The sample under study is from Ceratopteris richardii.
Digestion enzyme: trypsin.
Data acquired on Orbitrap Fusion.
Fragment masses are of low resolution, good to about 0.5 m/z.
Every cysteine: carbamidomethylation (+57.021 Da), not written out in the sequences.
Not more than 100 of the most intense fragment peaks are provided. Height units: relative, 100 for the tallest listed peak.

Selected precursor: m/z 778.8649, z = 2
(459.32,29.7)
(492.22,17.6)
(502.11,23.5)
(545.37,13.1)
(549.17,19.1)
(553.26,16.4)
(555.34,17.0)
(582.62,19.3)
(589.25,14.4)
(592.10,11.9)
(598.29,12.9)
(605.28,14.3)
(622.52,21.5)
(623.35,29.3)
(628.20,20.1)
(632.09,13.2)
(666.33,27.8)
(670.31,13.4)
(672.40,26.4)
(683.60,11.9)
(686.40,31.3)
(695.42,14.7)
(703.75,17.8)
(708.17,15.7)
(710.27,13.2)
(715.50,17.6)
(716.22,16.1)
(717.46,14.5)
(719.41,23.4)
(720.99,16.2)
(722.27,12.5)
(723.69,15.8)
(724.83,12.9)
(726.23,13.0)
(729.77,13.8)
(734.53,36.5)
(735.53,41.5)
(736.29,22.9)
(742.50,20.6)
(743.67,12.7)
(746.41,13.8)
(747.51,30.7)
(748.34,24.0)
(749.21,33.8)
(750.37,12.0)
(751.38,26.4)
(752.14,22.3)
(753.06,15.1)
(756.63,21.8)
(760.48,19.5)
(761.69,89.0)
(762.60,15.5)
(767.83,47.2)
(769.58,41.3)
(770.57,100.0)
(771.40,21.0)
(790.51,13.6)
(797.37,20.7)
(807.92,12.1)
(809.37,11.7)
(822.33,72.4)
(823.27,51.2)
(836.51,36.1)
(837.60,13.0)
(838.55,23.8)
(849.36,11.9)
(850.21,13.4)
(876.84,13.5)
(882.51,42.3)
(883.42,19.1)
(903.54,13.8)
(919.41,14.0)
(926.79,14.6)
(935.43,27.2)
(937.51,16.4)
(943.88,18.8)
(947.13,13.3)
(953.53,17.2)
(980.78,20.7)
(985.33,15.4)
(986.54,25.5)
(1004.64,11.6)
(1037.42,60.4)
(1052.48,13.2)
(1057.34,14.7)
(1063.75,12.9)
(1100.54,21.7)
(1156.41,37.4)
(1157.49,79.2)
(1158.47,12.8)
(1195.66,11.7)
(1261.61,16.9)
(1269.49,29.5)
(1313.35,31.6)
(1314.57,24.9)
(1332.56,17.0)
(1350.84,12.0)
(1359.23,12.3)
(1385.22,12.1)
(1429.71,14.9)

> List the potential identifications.
ATDLGNYAEYSGAPK [confident]

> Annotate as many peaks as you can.
y5 = 459.32, y7 = 751.38, y8 = 822.33, y9 = 985.33, y11 = 1156.41, y12 = 1269.49, b7 = 735.53, b9 = 935.43, b13 = 1313.35, y6-NH3 = 605.28, b6-NH3 = 555.34, prec-H2O++ = 769.58